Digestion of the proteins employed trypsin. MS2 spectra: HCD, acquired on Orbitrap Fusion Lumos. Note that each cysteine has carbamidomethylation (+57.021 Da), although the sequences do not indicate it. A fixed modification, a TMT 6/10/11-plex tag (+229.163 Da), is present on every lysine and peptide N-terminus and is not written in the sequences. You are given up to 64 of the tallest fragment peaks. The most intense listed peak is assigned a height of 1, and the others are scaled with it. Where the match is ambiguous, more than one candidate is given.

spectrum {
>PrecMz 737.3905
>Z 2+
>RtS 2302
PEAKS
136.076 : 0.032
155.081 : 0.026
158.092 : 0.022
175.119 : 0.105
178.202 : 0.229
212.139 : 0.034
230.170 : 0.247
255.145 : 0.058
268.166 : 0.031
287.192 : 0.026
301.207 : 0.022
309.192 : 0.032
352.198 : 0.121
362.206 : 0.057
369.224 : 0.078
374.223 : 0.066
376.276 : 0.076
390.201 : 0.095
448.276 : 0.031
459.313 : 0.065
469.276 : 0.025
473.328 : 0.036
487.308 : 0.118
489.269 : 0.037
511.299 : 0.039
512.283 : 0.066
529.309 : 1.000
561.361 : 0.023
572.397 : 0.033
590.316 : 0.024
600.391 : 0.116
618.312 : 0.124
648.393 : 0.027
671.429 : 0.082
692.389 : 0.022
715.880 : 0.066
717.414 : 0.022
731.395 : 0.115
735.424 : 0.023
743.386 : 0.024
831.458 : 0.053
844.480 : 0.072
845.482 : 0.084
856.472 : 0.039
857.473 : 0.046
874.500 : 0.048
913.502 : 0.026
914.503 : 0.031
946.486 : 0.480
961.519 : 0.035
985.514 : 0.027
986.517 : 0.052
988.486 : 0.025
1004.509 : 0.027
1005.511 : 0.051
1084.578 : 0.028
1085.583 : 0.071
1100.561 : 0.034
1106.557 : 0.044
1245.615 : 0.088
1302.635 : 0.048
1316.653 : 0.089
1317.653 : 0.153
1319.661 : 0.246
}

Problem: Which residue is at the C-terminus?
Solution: Arginine, written R.

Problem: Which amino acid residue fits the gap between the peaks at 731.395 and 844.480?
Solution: Between the peaks lies a gap of 113.085, matching leucine or isoleucine (L/I), for which the residue mass is 113.084.

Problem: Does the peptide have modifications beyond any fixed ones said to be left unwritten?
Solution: Negative.

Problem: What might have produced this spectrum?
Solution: CVEILCTPPR
Reliability: 99%

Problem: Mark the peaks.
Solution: 175.119 is y1+, 369.224 is y3+, 743.386 is y6+, 856.472 is y7+, 985.514 is y8+, 1084.578 is y9+, 390.201 is b1+, 489.269 is b2+, 618.312 is b3+, 731.395 is b4+, 844.480 is b5+, 1004.509 is b6+, 158.092 is y1-NH3+, 255.145 is y2-NH3+, 352.198 is y3-NH3+, 362.206 is a1+, 590.316 is a3+, 230.170 is cleaved tag

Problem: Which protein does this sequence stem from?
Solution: Complement factor H (Cfh, P06909), residues 205 to 214.